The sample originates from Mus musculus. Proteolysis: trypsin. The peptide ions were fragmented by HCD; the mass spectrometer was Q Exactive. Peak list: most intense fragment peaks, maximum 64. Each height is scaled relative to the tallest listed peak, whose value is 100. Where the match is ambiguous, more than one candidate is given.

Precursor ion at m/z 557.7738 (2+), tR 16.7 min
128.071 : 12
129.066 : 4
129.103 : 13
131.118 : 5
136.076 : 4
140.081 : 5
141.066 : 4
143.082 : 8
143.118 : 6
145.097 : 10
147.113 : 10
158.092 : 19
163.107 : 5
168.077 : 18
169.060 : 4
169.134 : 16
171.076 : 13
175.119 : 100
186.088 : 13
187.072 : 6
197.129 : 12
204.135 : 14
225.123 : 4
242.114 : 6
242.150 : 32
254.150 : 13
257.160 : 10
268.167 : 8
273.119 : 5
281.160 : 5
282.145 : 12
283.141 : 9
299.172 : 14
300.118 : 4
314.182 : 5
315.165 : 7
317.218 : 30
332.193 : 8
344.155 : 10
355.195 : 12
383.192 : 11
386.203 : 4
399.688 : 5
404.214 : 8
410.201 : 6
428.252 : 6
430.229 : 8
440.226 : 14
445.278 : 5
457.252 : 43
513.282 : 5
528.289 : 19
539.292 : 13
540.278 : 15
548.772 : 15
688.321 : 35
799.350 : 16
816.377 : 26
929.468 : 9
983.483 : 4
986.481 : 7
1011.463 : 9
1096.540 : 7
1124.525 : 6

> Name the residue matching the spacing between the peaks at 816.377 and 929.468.
With a residue mass of 113.084, leucine or isoleucine (L/I) matches the gap of 113.091.

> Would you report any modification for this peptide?
Modified: yes (carbamidomethylation on C5).

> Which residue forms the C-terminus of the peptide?
Arginine [R].

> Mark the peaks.
a2 at 158.092, b2-H2O at 168.077, b2-NH3 at 169.060, y1 at 175.119, b2 at 186.088, internal-IQ at 242.150, b3-H2O at 281.160, b3-NH3 at 282.145, internal-PGQ at 283.141, b3 at 299.172, b4-NH3 at 410.201, y4-NH3 at 440.226, y4 at 457.252, y5 at 528.289, precursor-H2O^2 at 548.772, y6 at 688.321, y7-NH3 at 799.350, y7 at 816.377, y8 at 929.468, y9 at 986.481

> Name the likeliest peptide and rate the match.
QGIQC[+57.0215]APGQR
Conf.: 99%

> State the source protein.
Mucin-2 (Fcgbpl1, E9PVG8), residues 29 to 38.

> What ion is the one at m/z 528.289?
The ion y5 gives the peak at m/z 528.289; it corresponds to the last 5 residues (APGQR), charge 1+.

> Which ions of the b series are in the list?
b2 and b3.

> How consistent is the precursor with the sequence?
Compared with the calculated m/z (557.7747), the error amounts to -1.7 ppm.